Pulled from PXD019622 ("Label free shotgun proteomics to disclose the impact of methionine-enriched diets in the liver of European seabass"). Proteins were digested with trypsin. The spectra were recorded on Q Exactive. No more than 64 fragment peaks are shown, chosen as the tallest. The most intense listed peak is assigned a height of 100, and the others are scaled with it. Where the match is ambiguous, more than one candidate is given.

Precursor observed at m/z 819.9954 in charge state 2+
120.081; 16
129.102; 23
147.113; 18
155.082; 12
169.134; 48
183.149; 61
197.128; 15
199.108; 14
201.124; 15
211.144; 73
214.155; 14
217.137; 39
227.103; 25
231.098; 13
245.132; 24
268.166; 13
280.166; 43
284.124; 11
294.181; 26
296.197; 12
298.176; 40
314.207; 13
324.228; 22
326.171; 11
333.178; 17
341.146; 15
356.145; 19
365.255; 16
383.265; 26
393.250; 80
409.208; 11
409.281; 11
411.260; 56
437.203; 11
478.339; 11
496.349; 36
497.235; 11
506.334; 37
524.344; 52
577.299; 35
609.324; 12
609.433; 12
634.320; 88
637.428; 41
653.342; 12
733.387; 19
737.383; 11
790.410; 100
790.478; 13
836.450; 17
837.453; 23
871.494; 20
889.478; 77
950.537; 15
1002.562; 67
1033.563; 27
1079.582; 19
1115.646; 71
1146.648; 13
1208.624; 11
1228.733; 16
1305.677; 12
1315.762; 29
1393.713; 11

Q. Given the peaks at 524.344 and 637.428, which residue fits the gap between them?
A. gap=113.084; residue=leucine or isoleucine (L/I); residue mass=113.084

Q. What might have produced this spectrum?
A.
1. LPLSIIIVGVGPADFK [very strong]

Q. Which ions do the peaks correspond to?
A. 147.113 -> y1, 294.181 -> y2, 409.208 -> y3, 577.299 -> y5, 634.320 -> y6, 733.387 -> y7, 790.410 -> y8, 889.478 -> y9, 1002.562 -> y10, 1115.646 -> y11, 1228.733 -> y12, 1315.762 -> y13, 211.144 -> b2, 324.228 -> b3, 411.260 -> b4, 524.344 -> b5, 637.428 -> b6, 129.102 -> y1-H2O, 393.250 -> b4-H2O, 506.334 -> b5-H2O, 183.149 -> a2, 383.265 -> a4, 496.349 -> a5, 609.433 -> a6, 155.082 -> int GP, 201.124 -> int LS, 280.166 -> int PLS-H2O, 284.124 -> int PAD, 296.197 -> int LSI-H2O, 298.176 -> int PLS, 314.207 -> int LSI, 341.146 -> int GPAD, 120.081 -> Imm-F

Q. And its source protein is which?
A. Cpne1 protein (CPNE1, E6ZGF6), residues 319 to 334.